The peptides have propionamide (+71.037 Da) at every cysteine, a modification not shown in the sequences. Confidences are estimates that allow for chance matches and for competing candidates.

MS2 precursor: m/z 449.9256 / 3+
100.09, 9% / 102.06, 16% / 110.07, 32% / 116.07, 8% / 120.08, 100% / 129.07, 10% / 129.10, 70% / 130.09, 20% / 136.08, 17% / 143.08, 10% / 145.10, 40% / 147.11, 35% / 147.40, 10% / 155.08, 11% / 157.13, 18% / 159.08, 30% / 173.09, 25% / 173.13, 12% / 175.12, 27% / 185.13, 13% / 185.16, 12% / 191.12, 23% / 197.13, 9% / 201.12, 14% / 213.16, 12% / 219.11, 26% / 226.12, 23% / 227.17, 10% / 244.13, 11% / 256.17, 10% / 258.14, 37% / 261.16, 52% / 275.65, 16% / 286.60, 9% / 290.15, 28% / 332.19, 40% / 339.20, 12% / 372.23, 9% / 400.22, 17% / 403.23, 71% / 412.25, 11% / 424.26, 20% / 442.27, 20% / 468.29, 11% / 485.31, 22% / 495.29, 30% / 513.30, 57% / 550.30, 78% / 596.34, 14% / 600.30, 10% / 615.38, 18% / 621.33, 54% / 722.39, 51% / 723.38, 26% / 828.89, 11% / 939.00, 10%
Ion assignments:
y1	147.11
y2	261.16
y3	332.19
y4	403.23
y5	550.30
y5²⁺	275.65
y6	621.33
y7	722.39
b2	159.08
b3	258.14
b5	442.27
b6	513.30
y1-H2O	129.10
y1-NH3	130.09
y2-NH3	244.13
b5-H2O	424.26
b6-H2O	495.29
a6	485.31
int AA	143.08
int TA-CO	145.10
int TA-H2O	155.08
int LA-CO	157.13
int TA	173.09
int LA	185.13
int VL-CO	185.16
int AF-CO	191.12
int VL	213.16
int AF	219.11
int LAA	256.17
int AFA	290.15
immonium F	120.08
Match: TGVLAAITAFAANK
Confidence: very strong, 99%
Competing matches: none in contention
Formula: C61H102N16O18
Intensity explained: 75%

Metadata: The sample was prepared from Bos taurus. Experimental condition: strain: German Holstein; material: kidney cortex and medulla; medium: total mixed ration, 15% crude protein. Protease used: trypsin. The peptides were measured on Q Exactive HF.